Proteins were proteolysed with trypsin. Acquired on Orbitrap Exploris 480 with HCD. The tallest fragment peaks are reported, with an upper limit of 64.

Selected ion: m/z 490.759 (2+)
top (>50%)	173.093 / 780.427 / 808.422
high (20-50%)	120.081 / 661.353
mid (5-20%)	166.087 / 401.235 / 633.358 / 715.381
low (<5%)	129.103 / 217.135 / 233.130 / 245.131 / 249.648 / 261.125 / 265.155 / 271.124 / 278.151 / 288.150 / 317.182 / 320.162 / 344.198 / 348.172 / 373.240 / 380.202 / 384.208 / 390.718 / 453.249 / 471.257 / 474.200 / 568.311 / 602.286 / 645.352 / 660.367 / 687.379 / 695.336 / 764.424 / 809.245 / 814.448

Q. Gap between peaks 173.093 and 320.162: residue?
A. Here the gap is 147.069, a match for phenylalanine (F) with its residue mass of 147.068.

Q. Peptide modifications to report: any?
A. Modifications to report: none.

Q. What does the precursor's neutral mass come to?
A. Result 979.503 Da; calc: (m/z − 1.00728) × 2.

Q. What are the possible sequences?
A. MRIPYFPG - confident

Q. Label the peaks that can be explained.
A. immonium F 120.081 | y2 173.093 | internal FP-CO 217.135 | internal PY-CO 233.130 | internal FP 245.131 | b4(2+) 249.648 | internal PY 261.125 | b2-NH3 271.124 | b2 288.150 | y3 320.162 | a3 373.240 | b3-NH3 384.208 | b3 401.235 | a5 633.358 | b5 661.353 | a6 780.427 | b6 808.422